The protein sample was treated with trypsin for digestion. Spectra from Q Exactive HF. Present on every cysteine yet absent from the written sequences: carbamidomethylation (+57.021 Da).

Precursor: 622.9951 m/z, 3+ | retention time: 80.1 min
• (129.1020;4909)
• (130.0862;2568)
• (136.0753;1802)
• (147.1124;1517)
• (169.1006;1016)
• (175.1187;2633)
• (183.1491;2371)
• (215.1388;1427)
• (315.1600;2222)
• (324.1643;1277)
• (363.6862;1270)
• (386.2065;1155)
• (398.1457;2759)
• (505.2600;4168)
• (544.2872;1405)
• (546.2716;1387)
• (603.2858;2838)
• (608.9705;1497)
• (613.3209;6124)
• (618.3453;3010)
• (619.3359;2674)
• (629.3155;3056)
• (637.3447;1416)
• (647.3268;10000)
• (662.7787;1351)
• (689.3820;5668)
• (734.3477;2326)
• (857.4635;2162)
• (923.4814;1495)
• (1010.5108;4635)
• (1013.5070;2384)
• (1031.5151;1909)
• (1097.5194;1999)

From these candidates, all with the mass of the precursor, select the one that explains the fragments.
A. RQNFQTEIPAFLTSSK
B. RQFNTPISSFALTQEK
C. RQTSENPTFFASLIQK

Option B. Compare the matched b and y ions: 2 for A, 11 for B and 1 for C.

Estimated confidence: high
Identified fragments: 129.10 [y1-H2O]; 130.09 [y1-NH3]; 147.11 [y1]; 215.14 [int LT]; 315.16 [b5-H2O²⁺]; 324.16 [b5²⁺]; 363.69 [b6-H2O²⁺]; 386.21 [y3-H2O]; 505.26 [y4]; 546.27 [b4]; 618.35 [y5]; 629.32 [b5-H2O]; 647.33 [b5]; 689.38 [y6]; 857.46 [b7]; 923.48 [y8]; 1010.51 [y9]; 1013.51 [b9-H2O]; 1031.52 [b9]